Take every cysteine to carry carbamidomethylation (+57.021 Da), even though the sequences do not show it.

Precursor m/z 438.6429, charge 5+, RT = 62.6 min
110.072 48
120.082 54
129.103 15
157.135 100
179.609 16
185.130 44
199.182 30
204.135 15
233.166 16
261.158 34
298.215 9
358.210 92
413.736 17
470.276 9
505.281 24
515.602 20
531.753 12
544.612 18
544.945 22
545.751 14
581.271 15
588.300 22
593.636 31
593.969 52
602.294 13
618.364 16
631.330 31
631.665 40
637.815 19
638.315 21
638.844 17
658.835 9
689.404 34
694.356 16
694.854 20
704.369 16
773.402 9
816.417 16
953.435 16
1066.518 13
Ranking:
1. LAIIFSHMHAELHALFPGGK 99%
Modified residues: none; Chemical formula: C103H157N27O24S; Calculated monoisotopic mass: 2188.1616 Da; Error: +7.6 ppm; Intensity explained: 76%; Bonds covered: 15 of 19; Protein match: E3 ubiquitin-protein ligase CBL-C (CBLC, Q9ULV8); Measured neutral mass: 2188.178 Da; Stretches of unproven order: L1-A2, H9-E11, G19-K20
Matched peaks: 157.135 a(2) | 358.210 y(4) | 120.082 immonium F | 593.969 y(16)^3+ 13C | 110.072 immonium H | 185.130 b(2) | 631.665 y(17)^3+ 13C | 689.404 y(7) | 261.158 y(3) | 593.636 y(16)^3+ | 631.330 y(17)^3+ | 505.281 y(5) | 544.945 y(15)^3+ 13C | 515.602 y(14)^3+ | 544.612 y(15)^3+ | 638.844 y(12)^2+ | 413.736 y(8)^2+ | 704.369 y(13)^2+ | 816.417 y(15)^2+ | 618.364 y(6) | 179.609 y(4)^2+ | 129.103 y(1)-18 | 204.135 y(2) | 470.276 y(9)^2+ | 298.215 b(3)

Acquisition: Sample from Homo sapiens. Proteolysis was carried out with trypsin. Precursor fragmentation: HCD.